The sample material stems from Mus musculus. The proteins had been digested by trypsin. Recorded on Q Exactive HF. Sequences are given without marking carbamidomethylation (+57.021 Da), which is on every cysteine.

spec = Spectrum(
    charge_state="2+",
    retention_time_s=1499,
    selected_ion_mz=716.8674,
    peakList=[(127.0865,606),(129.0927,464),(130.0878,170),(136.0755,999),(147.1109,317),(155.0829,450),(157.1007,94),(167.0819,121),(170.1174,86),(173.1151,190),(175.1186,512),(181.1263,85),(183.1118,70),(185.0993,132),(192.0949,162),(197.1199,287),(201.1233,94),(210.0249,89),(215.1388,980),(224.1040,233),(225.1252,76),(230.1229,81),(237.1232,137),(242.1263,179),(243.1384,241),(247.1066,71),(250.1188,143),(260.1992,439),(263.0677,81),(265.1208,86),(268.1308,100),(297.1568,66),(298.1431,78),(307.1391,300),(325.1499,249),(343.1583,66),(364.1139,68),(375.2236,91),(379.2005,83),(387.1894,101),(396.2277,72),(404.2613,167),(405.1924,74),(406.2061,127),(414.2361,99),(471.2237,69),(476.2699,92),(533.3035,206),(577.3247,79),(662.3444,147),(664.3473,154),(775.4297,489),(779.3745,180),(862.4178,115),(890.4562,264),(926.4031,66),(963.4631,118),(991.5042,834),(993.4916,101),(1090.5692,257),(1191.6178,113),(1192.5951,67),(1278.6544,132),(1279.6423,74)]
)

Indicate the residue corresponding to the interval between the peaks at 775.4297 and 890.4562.
The gap comes to 115.0265. The residue that fits is aspartate (D), residue mass 115.0269.

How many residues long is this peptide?
The peptide is 13 residues long.

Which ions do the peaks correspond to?
y1 +R at 175.1186; y3 +TK at 404.2613; y4 +E at 533.3035; y5 +E at 662.3444; y6 +L at 775.4297; y7 +D at 890.4562; y8 +T at 991.5042; y9 +V at 1090.5692; y10 +T at 1191.6178; y11 +S at 1278.6544; b2 +GP at 155.0829; b4 +ST at 343.1583; b3-H2O at 224.1040; b4-H2O at 325.1499; a2 at 127.0865

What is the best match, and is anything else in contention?
1) GPSTVTDLEETKR: almost certain
Probable second peptide in the scan: EIYTM[Oxidation]DSTTDIK (2+), giving y1 at 147.1109; y3 at 375.2236; y4 at 476.2699; y6 at 664.3473; y7 at 779.3745